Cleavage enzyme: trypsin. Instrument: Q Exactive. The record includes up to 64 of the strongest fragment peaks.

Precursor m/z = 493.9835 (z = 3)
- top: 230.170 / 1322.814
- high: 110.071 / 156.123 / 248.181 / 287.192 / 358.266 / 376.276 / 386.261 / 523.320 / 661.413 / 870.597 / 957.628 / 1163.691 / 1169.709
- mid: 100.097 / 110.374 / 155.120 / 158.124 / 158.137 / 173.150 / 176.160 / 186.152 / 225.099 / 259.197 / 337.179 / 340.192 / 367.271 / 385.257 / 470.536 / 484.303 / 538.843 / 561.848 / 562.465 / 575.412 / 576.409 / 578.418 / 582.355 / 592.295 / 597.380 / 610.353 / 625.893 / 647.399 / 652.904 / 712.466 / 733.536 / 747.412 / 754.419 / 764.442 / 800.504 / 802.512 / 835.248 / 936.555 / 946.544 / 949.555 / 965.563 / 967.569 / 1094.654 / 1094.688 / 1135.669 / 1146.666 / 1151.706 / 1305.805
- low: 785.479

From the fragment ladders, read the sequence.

Precursor neutral mass is 1478.929 Da (m/z 493.9835, charge state 3+).

With water plus a proton (19.018) as the starting point, the y ladder from the C-terminus reads:
y1 376.276: +357.258 = K(+229.16)
y2 733.536: +357.260 = K(+229.16)
y3 870.597: +137.061 = H
y4 957.628: +87.031 = S
y5 1094.688: +137.060 = H
End of the y ladder to MH+: 385.25 = a gap (could be R, or G + V, after taking off the terminal +229.16, in either order)

b series, N-terminal end first, starting from the mass of a proton (1.007):
b1 287.192: +286.185 = G with the terminal +229.16
b2 386.261: +99.069 = V
b3 523.320: +137.059 = H
b4 610.353: +87.033 = S
b5 747.412: +137.059 = H
From the last b ion to the whole peptide (MH+ - H2O): 714.51 = a mass that would fit K(+229.16) + K(+229.16)

The peptide matched here is [+229.1629]-GVHSHK[+229.1629]K[+229.1629]; its mass is calculated as 1478.929 Da.

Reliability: 0.99
Assignments: H immonium at 110.07, cleaved tag at 230.17, a1+ at 259.20, b1+ at 287.19, a2+ at 358.27, y2++ at 367.27, y1+ at 376.28, b2+ at 386.26, b3+ at 523.32, y5-H2O++ at 538.84, a4+ at 582.36, y6++ at 597.38, b4+ at 610.35, y2+ at 733.54, b5+ at 747.41, y3+ at 870.60, y4+ at 957.63, y5+ at 1094.69